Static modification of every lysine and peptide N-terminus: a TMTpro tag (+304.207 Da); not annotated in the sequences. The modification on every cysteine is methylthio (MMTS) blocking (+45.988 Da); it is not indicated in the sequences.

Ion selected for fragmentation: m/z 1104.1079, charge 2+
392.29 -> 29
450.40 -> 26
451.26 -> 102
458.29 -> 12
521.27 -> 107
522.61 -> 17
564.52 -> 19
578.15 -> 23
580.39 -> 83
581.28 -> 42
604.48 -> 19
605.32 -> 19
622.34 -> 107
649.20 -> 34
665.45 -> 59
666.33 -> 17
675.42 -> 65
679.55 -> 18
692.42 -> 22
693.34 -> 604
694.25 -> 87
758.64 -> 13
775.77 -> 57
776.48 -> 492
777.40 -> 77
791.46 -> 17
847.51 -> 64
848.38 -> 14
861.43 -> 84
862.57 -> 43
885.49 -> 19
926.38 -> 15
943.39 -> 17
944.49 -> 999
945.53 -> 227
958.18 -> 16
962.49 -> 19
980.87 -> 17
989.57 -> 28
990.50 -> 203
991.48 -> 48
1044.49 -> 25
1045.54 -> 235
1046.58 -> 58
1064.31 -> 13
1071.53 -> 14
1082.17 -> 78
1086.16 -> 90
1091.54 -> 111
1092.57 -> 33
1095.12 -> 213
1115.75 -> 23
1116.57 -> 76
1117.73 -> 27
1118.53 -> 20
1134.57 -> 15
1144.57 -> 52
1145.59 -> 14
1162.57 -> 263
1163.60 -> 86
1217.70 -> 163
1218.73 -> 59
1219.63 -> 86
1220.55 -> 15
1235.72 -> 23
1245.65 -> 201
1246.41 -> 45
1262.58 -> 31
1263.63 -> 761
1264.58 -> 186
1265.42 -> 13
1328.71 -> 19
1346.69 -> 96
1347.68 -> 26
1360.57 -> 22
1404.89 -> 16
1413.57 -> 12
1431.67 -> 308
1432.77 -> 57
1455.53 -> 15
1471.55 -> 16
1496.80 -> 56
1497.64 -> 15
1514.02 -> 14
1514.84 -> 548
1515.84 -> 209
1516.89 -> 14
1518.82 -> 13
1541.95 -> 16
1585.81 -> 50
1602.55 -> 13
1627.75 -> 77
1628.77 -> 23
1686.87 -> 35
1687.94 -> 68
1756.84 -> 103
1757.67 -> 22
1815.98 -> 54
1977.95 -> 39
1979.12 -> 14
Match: SETAPAETATPAPVEK
ID confidence: high
Molecular formula: C84[13C]14H161N19[15N]4O33; Share of listed intensity explained: 87%; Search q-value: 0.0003; From protein: Histone H1.5 (H1-5, P16401); Position in protein: 2-17; Organism: Homo sapiens; Neutral mass: 2206.201 Da; Stretches of unproven order: P5-A6, P13-V14
Fragment ions:
451.26  y1+
580.39  y2+
776.48  y4+
847.51  y5+
944.49  y6+
1045.54  y7+
1116.57  y8+
1217.70  y9+
1346.69  y10+
1514.84  y12+
1585.81  y13+
1686.87  y14+
1815.98  y15+
392.29  b1+
521.27  b2+
622.34  b3+
693.34  b4+
861.43  b6+
990.50  b7+
1091.54  b8+
1162.57  b9+
1263.63  b10+
1360.57  b11+
1431.67  b12+
1627.75  b14+
1756.84  b15+
1496.80  y12-H2O+
675.42  b4-H2O+
1144.57  b9-H2O+
1245.65  b10-H2O+
665.45  a4+
1235.72  a10+
1095.12  p-H2O++
581.28  y2+ M+1
694.25  b4+ M+1
777.40  y4+ M+1
848.38  y5+ M+1
862.57  b6+ M+1
945.53  y6+ M+1
991.48  b7+ M+1
1046.58  y7+ M+1
1092.57  b8+ M+1
1117.73  y8+ M+1
1145.59  b9-H2O+ M+1
1163.60  b9+ M+1
1218.73  y9+ M+1
1264.58  b10+ M+1
1347.68  y10+ M+1
1432.77  b12+ M+1
1497.64  y12-H2O+ M+1
1515.84  y12+ M+1
1628.77  b14+ M+1
1757.67  b15+ M+1

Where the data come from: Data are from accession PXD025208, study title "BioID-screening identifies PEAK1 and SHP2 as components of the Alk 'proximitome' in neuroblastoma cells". The analysed material came from Homo sapiens. Streptavidin pull-down of biotinylated proteins, on-bead LysC/trypsin digestion, TMTpro 16-plex labelling, high-pH reversed-phase fractionation into 5 fractions; nanoLC C18 on Orbitrap Fusion Lumos, SPS-MS3 reporter quantitation. Peptides were generated by digestion with trypsin. Acquired on Orbitrap Fusion Lumos with CID. Fragment m/z values are accurate only to about 0.5.